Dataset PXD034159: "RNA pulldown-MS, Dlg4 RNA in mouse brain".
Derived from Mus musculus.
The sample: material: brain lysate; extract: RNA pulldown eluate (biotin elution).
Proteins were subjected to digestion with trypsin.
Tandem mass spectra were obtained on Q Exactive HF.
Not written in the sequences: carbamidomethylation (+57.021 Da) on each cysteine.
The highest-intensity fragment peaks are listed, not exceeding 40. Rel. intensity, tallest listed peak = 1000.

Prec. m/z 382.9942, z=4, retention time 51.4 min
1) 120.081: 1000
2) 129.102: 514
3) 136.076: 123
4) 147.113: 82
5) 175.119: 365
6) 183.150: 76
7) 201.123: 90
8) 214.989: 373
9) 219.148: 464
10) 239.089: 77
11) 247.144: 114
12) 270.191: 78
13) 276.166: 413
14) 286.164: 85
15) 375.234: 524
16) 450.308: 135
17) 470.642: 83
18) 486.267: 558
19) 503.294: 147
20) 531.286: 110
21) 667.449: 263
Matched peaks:
175.12: y1
276.17: y2
375.23: y3
503.29: y4
247.14: b2
486.27: y4-NH3
219.15: a2
201.12: int. VT
120.08: immonium F
Interpretation: VFTKVKPLLQVTR
Assignment confidence: good
Modifications: none | Elemental formula: C72H125N19O17 | Monoisotopic mass: 1527.9501 Da | Error: -1.6 ppm | Explained intensity: 65% | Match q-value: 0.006 | Taxon: Mus musculus | Residues whose order the peaks leave open: V1-F2, T3-L9